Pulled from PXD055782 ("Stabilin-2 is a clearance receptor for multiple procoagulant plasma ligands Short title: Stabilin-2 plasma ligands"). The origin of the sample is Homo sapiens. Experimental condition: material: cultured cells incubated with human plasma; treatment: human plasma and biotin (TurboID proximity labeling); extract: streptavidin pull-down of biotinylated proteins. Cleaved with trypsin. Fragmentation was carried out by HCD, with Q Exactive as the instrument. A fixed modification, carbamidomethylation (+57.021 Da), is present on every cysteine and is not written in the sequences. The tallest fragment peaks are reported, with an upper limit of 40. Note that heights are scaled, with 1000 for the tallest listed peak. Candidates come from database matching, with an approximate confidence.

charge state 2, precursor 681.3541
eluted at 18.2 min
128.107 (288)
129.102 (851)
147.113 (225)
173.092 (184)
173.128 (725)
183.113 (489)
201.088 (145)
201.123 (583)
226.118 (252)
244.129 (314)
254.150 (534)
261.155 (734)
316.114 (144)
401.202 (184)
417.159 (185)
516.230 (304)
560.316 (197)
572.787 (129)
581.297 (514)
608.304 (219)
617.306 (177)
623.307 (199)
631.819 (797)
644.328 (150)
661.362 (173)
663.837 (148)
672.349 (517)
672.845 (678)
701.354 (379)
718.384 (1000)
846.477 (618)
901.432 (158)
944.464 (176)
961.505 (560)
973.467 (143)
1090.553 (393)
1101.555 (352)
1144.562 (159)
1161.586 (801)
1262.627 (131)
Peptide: VTAEDKGTGNKNK
Estimated confidence: 0.99
PTMs: none; Elemental formula: C55H96N18O22; Calculated mass: 1360.6947 Da; Mass error: -0.7 ppm; Protein match: Endoplasmic reticulum chaperone BiP (HSPA5, P11021); Location: 511-523; Protein's organism: Homo sapiens; Observed mass: 1360.694 Da; Stretches of unproven order: G9-N10
Matched peaks:
y1: 147.113
y2: 261.155
y5: 560.316
y6: 661.362
y7: 718.384
y8: 846.477
y9: 961.505
y10: 1090.553
y11: 1161.586
y11^2: 581.297
y12: 1262.627
y12^2: 631.819
b2: 201.123
b4: 401.202
b5: 516.230
b6: 644.328
b7: 701.354
b10: 973.467
b11: 1101.555
b12^2: 608.304
y1-H2O: 129.102
y2-NH3: 244.129
y11-NH3: 1144.562
y11-NH3^2: 572.787
y12-NH3^2: 623.307
b2-H2O: 183.113
b3-H2O: 254.150
a2: 173.128
precursor-H2O^2: 672.349
precursor-NH3^2: 672.845
internal TA: 173.092
internal AE: 201.088
internal AED: 316.114
internal TAED: 417.159